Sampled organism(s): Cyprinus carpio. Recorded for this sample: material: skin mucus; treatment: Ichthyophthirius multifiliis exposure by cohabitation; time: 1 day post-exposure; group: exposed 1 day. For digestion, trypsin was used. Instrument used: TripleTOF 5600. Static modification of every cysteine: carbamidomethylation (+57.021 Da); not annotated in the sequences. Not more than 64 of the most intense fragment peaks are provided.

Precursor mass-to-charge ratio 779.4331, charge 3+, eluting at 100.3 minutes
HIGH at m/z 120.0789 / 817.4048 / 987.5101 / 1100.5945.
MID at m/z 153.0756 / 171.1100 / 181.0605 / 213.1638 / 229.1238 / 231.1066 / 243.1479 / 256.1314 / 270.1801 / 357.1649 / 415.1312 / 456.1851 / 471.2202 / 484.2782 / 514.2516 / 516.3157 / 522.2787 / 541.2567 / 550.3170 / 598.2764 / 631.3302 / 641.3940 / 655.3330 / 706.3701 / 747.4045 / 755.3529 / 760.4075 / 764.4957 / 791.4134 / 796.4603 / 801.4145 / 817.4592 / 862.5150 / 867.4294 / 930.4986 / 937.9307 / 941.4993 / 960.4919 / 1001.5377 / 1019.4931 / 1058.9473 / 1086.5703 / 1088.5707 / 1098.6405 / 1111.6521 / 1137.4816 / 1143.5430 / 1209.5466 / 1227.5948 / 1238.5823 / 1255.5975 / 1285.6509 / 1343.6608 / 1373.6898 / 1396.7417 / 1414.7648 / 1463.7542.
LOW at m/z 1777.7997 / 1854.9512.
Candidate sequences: {"GLVLVLGQGDVGQLGLGEDVLER": "90%"}
Mods: none
Mass error: +1.2 ppm
Intensity explained: 24%
Observed mass: 2335.277 Da
Ion assignments: 987.5101 -> y9, 1100.5945 -> y10, 817.4048 -> y7, 1285.6509 -> y12, 516.3157 -> y4, 631.3302 -> y5, 930.4986 -> y8, 270.1801 -> b3, 171.1100 -> b2, 1854.9512 -> y18